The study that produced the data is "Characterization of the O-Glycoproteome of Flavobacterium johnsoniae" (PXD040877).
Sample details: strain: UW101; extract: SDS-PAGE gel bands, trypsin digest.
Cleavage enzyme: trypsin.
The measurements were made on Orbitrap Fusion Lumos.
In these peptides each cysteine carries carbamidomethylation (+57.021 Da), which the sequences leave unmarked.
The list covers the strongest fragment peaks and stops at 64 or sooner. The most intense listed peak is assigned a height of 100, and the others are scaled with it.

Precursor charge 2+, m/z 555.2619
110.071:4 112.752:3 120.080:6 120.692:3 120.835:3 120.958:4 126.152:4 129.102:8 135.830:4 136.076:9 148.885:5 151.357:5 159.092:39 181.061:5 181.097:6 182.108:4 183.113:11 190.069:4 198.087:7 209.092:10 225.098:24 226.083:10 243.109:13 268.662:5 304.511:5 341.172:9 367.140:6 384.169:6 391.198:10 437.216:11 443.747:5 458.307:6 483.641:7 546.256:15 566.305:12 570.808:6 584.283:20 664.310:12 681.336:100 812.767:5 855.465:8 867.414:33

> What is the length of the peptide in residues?
Length: 8 residues.

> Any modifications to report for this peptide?
No, nothing to report.

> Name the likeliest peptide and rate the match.
* QNWPFFRD (confidence 98%)

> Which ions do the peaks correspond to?
mz,ion
120.080,F immonium
159.092,W immonium
225.098,b2-H2O
226.083,b2-NH3
243.109,b2
341.172,y5 2+
437.216,y3
546.256,p-H2O 2+
584.283,y4
664.310,y5-NH3
681.336,y5
867.414,y6